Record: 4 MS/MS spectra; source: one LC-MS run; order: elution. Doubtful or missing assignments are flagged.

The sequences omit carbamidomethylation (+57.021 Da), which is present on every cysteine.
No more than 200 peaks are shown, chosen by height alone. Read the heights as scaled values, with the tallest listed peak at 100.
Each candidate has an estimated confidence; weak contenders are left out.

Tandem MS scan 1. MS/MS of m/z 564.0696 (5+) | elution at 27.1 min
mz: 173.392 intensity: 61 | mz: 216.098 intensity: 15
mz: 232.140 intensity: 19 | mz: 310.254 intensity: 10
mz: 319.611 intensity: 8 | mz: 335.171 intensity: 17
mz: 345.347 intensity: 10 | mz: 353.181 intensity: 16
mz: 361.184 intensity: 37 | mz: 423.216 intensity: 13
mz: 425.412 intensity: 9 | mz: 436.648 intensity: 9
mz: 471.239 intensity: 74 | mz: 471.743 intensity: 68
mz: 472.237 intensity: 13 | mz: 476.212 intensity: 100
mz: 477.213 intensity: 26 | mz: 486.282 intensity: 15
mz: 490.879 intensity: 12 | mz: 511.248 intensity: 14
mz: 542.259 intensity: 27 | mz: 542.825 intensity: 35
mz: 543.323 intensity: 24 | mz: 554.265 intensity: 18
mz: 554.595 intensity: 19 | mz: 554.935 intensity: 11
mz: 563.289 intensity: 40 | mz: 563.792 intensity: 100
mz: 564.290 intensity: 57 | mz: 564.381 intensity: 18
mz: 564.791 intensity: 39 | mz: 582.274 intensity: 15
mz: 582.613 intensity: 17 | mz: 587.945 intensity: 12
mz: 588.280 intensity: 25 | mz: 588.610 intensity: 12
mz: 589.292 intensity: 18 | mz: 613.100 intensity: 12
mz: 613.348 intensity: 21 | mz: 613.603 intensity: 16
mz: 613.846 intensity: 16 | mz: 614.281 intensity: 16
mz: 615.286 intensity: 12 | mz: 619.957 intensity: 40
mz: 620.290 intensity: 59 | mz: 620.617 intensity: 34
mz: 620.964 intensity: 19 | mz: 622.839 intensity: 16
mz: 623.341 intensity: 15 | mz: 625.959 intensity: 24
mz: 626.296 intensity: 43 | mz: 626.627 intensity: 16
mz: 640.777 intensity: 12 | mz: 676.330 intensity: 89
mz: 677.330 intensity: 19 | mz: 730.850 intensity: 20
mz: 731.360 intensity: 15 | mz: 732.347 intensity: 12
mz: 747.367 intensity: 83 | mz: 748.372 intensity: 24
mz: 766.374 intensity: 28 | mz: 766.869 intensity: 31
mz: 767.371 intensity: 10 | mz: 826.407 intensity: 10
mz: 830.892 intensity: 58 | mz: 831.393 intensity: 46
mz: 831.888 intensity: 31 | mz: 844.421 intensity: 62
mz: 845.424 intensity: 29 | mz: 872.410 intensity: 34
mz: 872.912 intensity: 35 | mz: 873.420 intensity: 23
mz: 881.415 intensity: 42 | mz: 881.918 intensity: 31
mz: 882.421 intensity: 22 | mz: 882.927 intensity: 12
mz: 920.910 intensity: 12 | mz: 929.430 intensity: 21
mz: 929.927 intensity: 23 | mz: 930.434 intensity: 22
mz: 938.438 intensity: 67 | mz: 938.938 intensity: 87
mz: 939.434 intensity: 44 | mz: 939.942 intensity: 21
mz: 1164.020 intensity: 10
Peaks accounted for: none
Ranking: unknown

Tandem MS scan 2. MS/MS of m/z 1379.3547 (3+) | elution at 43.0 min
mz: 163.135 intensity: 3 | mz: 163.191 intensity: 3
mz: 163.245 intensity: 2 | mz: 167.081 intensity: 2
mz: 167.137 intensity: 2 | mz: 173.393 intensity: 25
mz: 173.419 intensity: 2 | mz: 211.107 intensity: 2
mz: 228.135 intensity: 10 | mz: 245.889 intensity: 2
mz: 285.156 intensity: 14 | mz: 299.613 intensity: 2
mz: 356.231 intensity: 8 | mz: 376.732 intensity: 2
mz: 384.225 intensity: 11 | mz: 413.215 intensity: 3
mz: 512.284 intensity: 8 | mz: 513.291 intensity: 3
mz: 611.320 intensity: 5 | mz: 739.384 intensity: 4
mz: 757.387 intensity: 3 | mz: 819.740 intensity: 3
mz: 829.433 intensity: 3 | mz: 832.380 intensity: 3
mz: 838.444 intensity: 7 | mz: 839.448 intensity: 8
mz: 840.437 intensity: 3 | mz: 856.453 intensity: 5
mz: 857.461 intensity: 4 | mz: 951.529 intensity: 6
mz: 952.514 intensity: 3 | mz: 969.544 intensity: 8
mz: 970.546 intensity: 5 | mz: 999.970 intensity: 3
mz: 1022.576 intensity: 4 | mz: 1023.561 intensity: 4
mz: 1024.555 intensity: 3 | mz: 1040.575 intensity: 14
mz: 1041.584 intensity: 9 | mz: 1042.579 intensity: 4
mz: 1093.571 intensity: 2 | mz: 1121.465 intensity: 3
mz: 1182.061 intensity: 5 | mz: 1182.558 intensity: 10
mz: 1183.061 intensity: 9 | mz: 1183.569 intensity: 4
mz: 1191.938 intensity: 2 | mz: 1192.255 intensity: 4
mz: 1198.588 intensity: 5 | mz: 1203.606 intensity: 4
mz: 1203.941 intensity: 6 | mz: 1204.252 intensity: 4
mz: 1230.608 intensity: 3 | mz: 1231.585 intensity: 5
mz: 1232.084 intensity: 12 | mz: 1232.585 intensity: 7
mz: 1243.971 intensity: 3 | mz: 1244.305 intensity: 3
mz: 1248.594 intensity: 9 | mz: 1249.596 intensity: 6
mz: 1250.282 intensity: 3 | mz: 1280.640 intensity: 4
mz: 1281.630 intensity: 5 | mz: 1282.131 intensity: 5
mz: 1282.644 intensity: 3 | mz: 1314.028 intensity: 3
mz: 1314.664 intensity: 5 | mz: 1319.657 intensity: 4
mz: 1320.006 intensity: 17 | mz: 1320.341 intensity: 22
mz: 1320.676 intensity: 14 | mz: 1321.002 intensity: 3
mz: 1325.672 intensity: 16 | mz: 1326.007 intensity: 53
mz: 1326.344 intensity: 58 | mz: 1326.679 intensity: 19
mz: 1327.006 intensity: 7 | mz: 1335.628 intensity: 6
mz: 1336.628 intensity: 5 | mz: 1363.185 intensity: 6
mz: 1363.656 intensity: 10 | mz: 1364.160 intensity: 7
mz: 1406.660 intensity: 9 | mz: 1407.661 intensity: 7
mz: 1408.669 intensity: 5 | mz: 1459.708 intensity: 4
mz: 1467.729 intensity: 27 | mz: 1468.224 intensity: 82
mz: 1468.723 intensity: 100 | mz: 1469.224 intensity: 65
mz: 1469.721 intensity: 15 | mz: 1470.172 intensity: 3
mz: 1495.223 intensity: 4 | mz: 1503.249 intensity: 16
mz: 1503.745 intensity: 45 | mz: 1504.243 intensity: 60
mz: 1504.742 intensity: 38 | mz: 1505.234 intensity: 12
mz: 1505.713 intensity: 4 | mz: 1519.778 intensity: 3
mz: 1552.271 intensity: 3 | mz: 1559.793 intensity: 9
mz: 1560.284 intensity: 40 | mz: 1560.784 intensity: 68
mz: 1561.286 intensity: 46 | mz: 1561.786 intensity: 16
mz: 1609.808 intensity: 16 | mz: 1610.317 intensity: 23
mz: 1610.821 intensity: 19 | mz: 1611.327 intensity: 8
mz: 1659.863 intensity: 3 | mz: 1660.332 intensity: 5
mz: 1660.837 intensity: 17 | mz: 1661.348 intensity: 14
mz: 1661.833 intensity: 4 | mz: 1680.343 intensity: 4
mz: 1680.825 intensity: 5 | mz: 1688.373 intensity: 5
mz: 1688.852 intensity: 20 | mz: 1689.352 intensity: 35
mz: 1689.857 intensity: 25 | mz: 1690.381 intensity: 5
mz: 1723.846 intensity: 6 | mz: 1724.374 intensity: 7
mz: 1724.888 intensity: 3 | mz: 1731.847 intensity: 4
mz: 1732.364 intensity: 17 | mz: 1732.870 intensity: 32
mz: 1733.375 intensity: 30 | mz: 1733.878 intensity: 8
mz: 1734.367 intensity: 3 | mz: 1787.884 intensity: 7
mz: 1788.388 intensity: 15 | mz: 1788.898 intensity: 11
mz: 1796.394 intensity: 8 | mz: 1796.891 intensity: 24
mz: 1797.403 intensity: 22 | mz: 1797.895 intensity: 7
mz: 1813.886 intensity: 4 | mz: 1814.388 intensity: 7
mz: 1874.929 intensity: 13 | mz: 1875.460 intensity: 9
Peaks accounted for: none
Ranking: unassigned

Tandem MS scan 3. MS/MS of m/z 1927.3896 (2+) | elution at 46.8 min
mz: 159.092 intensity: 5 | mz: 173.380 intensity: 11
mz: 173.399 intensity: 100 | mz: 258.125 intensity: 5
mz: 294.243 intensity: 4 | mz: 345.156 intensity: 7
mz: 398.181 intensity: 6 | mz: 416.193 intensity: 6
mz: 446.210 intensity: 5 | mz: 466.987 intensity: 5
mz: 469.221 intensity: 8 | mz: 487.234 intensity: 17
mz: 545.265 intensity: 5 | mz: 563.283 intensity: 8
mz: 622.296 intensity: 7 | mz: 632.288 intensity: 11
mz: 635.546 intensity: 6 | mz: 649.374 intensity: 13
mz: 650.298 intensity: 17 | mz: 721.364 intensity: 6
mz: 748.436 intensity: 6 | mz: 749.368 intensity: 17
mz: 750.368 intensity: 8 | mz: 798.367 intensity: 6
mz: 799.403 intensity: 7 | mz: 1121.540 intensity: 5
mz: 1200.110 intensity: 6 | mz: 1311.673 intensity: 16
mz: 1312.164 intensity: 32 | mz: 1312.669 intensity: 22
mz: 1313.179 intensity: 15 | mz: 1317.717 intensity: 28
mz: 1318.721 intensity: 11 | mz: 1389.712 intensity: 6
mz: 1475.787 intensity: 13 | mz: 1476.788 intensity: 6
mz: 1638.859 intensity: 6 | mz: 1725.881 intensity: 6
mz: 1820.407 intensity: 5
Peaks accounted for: none
Ranking: unassigned

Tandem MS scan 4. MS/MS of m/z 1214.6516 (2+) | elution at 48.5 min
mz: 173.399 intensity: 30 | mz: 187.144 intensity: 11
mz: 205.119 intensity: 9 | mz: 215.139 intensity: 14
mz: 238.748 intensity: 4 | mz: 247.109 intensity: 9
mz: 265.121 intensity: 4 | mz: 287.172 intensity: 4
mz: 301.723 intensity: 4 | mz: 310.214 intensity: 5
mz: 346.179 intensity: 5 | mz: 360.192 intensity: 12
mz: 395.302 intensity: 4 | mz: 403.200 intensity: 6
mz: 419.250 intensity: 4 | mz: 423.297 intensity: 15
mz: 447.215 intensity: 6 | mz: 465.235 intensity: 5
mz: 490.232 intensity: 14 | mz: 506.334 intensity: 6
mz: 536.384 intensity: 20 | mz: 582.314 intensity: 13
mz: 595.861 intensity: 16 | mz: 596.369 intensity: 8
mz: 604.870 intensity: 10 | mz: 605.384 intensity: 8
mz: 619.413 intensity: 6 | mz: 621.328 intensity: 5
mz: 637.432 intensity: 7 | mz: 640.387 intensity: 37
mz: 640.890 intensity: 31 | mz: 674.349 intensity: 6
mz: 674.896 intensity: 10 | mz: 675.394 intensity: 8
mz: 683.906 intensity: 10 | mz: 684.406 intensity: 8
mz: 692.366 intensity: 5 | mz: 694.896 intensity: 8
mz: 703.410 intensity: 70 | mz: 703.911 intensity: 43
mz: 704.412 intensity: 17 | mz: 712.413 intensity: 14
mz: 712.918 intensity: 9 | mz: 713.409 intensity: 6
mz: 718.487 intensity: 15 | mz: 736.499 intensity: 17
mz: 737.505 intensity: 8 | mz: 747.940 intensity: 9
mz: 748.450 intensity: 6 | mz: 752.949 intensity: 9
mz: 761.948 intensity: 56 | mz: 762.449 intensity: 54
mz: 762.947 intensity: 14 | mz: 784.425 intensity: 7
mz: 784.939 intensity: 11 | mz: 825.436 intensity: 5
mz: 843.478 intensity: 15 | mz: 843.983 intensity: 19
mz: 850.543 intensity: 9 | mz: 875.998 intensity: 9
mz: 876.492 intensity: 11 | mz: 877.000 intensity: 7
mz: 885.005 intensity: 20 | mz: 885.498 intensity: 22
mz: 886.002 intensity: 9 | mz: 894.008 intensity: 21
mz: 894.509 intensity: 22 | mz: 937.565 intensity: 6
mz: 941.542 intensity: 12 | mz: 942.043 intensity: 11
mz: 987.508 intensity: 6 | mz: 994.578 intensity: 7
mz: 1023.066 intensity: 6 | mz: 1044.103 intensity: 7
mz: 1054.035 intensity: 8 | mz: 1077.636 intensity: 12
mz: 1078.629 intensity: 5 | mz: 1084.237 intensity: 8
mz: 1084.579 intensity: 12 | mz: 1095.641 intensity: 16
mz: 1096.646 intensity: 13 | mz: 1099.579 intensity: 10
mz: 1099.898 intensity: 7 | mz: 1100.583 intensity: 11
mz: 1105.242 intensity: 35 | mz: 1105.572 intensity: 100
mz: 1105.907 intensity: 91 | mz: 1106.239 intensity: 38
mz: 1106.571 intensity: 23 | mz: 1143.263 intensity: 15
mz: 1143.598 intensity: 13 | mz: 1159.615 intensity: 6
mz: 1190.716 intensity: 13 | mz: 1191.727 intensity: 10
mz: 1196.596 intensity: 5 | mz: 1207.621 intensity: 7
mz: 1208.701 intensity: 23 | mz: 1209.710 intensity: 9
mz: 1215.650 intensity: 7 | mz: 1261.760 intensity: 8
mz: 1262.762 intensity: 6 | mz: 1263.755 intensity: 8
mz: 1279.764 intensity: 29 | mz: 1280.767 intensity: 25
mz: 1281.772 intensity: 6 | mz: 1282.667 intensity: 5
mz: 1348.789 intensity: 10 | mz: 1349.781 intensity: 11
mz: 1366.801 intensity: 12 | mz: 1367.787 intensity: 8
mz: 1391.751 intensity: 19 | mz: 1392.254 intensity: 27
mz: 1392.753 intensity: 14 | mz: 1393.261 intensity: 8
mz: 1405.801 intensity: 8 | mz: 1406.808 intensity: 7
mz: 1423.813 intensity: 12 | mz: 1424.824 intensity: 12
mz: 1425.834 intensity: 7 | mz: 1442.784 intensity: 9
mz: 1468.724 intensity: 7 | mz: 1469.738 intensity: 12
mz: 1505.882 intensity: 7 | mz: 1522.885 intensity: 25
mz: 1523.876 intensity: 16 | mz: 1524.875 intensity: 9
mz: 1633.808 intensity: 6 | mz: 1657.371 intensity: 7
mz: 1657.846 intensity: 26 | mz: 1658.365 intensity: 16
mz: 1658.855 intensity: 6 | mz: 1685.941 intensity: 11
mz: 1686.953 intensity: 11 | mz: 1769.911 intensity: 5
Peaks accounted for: none
Ranking: no confident match

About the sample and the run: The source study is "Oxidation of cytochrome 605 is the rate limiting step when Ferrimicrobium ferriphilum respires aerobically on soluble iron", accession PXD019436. In terms of species, the sample is from Ferrimicrobium acidiphilum DSM 19497. The sample: run type: fraction series; strain: DSM 19497; material: cells; fraction: basic reverse phase fraction 04. The protease used was trypsin. The mass spectrometer used was Orbitrap Fusion, with HCD as the fragmentation method.